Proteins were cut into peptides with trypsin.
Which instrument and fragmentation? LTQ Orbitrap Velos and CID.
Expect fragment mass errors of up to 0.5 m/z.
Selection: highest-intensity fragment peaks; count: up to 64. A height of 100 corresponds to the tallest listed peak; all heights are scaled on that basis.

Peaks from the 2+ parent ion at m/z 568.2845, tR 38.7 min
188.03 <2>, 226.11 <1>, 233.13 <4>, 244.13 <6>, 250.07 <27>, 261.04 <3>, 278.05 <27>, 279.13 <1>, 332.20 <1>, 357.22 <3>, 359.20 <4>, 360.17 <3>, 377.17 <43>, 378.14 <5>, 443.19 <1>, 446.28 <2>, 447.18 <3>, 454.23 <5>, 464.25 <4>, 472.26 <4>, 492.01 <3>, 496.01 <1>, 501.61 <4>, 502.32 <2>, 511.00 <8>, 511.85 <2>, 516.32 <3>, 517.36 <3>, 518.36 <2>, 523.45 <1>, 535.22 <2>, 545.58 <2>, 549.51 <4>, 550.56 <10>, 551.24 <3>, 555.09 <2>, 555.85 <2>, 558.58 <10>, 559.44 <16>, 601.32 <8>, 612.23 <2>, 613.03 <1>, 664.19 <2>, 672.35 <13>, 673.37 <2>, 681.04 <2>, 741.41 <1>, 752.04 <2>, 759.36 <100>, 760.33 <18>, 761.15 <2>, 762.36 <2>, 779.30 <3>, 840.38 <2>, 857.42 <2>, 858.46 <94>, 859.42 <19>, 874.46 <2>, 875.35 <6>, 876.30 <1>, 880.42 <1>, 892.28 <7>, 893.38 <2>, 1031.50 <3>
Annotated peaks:
* 244.13 = y2+
* 250.07 = a2+
* 261.04 = b2-NH3+
* 278.05 = b2+
* 357.22 = y3+
* 359.20 = b3-H2O+
* 377.17 = b3+
* 378.14 = b3+ iso1
* 446.28 = b4-H2O+
* 447.18 = b4-NH3+
* 454.23 = y4-H2O+
* 464.25 = b4+
* 472.26 = y4+
* 517.36 = b5-H2O+
* 535.22 = b5+
* 559.44 = prec-H2O++
* 601.32 = y5+
* 664.19 = b6+
* 672.35 = y6+
* 673.37 = y6+ iso1
* 759.36 = y7+
* 760.33 = y7+ iso1
* 779.30 = b7+
* 840.38 = y8-H2O+
* 858.46 = y8+
* 859.42 = y8+ iso1
* 874.46 = b8-H2O+
* 875.35 = b8-NH3+
* 876.30 = b8-NH3+ iso1
* 892.28 = b8+
* 893.38 = b8+ iso1
Top candidate: NYVSAEDLPK
Est. probability: 99%
Runners-up: none found
PTMs: none; Monoisotopic mass: 1134.5557 Da; Precursor mass error: -1.1 ppm; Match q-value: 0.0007; Measured neutral mass: 1134.554 Da